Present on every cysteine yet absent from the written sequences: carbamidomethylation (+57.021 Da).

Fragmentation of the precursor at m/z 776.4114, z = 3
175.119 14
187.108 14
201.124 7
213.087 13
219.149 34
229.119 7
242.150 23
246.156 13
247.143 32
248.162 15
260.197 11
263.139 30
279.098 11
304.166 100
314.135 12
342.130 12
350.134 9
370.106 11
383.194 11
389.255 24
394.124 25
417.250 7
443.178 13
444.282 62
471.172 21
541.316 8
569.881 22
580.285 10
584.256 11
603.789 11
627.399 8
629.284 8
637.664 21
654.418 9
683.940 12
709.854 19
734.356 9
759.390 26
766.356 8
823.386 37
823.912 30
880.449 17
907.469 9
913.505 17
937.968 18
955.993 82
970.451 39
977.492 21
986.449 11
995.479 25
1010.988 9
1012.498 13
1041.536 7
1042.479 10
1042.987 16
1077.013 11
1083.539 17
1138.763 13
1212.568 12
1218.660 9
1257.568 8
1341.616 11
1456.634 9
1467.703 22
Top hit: VFGLPGVEFYGQHQNPIPVTK [good]
Modifications: none
Precursor error: +0.6 ppm
Cleavages seen: 8 of 20
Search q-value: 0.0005
Precursor neutral mass: 2326.212 Da
Identified fragments:
219.149 a2
247.143 b2
248.162 y2
304.166 b3
383.194 internal-PGVE
389.255 a4
417.250 b4
444.282 y4
654.418 y6
907.469 y16 2+
955.993 y17 2+
1218.660 y11

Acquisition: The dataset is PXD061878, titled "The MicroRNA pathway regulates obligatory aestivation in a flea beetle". The biological material was derived from Psylliodes chrysocephalus. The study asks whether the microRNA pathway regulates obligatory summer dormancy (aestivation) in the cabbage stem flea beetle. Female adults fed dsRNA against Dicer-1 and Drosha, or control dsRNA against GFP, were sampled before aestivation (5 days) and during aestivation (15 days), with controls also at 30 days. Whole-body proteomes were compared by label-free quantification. Recorded for this sample: material: whole body, adult females (pool of 4). Cleaved with trypsin. Instrument: Q Exactive (fragmentation by HCD).